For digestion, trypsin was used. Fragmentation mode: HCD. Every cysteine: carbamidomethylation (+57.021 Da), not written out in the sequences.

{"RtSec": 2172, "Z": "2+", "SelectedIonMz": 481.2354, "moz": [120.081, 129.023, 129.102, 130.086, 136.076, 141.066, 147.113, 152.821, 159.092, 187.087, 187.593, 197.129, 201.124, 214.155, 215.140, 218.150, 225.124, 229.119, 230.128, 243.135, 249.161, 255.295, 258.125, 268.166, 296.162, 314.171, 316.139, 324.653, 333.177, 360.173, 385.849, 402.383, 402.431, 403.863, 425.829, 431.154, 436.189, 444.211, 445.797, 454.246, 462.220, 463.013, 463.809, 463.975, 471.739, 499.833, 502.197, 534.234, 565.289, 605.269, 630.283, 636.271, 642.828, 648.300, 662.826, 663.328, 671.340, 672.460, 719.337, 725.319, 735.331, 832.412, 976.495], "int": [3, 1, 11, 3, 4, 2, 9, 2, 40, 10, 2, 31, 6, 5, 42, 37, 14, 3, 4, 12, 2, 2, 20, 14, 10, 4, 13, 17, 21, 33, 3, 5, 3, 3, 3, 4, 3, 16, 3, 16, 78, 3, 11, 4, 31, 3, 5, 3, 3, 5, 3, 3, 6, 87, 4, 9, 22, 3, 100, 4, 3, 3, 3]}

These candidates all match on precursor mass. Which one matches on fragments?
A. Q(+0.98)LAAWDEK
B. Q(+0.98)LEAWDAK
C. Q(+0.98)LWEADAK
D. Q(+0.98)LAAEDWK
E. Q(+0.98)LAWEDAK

Option E. Looking at matched b and y ions, we get 8 for A, 7 for B, 7 for C, 8 for D and 10 for E.

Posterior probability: 99%
Assignments:
ion	m/z
y1-H2O	129.102
y1-NH3	130.086
y1	147.113
immonium W	159.092
y2-NH3	201.124
a2	215.140
y2	218.150
b2-H2O	225.124
internal AW-CO	230.128
b2	243.135
internal AW	258.125
b3-H2O	296.162
b3	314.171
y5-NH3 2+	316.139
y5 2+	324.653
y3	333.177
y6 2+	360.173
internal WED	431.154
y4-H2O	444.211
y4	462.220
internal AWED	502.197
y5-H2O	630.283
y5	648.300
y6	719.337